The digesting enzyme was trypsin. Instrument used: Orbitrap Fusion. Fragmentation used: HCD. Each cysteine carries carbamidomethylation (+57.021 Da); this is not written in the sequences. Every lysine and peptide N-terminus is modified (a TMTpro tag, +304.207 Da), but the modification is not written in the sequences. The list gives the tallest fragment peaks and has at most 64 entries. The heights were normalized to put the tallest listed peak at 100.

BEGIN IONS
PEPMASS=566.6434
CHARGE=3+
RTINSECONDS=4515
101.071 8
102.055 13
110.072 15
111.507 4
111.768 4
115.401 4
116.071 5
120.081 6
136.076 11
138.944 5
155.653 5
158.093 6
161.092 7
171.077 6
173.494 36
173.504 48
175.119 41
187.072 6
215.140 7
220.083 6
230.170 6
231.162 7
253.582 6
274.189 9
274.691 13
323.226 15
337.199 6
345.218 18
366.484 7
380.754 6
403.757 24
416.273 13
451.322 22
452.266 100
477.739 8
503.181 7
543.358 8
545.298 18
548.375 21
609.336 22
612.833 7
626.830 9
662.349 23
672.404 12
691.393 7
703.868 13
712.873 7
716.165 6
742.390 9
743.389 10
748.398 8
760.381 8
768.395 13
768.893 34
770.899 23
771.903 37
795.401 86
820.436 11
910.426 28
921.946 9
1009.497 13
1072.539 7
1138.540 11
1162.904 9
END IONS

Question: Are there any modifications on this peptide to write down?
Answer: Yes, this peptide carries deamidation on N5.

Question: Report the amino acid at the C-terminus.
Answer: The residue is arginine (R).

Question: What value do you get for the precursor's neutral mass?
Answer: 1696.908 Da, i.e. (m/z − 1.00728) × 3.

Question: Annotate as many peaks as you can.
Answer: [(175.119, "y1"), (274.189, "y2"), (609.336, "y5"), (795.401, "y7"), (910.426, "y8"), (1009.497, "y9"), (1138.540, "y10"), (231.162, "b1 2+"), (345.218, "b3 2+"), (452.266, "b5 2+"), (545.298, "b7 2+"), (626.830, "b8 2+"), (662.349, "b9 2+"), (712.873, "b10 2+"), (158.093, "y1-NH3"), (543.358, "b2-NH3"), (672.404, "b3-NH3"), (703.868, "b10-H2O 2+"), (187.072, "internal GE"), (102.055, "Imm-E"), (136.076, "Imm-Y")]

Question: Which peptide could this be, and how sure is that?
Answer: RVEVN[+0.9840]GEYATVR (99%)